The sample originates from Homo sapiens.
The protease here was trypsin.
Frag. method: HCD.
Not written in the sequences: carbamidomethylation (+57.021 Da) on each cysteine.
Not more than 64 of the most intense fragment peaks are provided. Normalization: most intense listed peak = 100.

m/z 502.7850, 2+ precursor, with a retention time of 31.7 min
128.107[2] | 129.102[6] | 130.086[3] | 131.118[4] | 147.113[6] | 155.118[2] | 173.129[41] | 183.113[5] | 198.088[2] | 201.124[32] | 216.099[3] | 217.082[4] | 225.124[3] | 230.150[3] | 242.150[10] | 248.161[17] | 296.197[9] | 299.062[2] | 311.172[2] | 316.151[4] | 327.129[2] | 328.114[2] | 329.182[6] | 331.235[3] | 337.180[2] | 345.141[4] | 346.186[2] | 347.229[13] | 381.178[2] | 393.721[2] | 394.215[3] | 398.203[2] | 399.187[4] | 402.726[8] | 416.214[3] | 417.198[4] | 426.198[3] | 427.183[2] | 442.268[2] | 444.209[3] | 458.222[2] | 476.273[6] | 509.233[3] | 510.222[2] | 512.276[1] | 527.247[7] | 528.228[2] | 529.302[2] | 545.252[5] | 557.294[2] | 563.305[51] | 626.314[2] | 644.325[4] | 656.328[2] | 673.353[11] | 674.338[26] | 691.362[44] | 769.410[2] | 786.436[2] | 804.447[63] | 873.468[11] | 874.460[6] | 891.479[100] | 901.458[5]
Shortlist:
1. ISLQSEVTK 99%
Mods: none | Chemical formula: C43H77N11O16 | Monoisotopic mass: 1003.5550 Da | Precursor error: +0.5 ppm | Protein: Translin-associated factor X-interacting protein 1 (TSNAXIP1, Q2TAA8) | Protein positions: 167-175 | Organism: Homo sapiens
Fragment assignments: y1-H2O 129.102 | y1-NH3 130.086 | y1 147.113 | a2 173.129 | b2-H2O 183.113 | internal-QS-H2O 198.088 | b2 201.124 | internal-QS 216.099 | internal-SE 217.082 | y2-H2O 230.150 | internal-LQ 242.150 | y2 248.161 | b3-H2O 296.197 | internal-SLQ-H2O 311.172 | internal-SEV 316.151 | internal-QSE-H2O 327.129 | internal-SLQ 329.182 | y6-H2O++ 337.180 | internal-QSE 345.141 | y6++ 346.186 | y3 347.229 | y7-H2O++ 393.721 | y7-NH3++ 394.215 | y7++ 402.726 | internal-SLQS 416.214 | internal-SEVT 417.198 | b4 442.268 | internal-QSEV 444.209 | internal-LQSE 458.222 | y4 476.273 | b5-NH3 512.276 | b5 529.302 | y5 563.305 | y6-H2O 673.353 | y6-NH3 674.338 | y6 691.362 | y7-H2O 786.436 | y7 804.447 | y8-H2O 873.468 | y8-NH3 874.460 | y8 891.479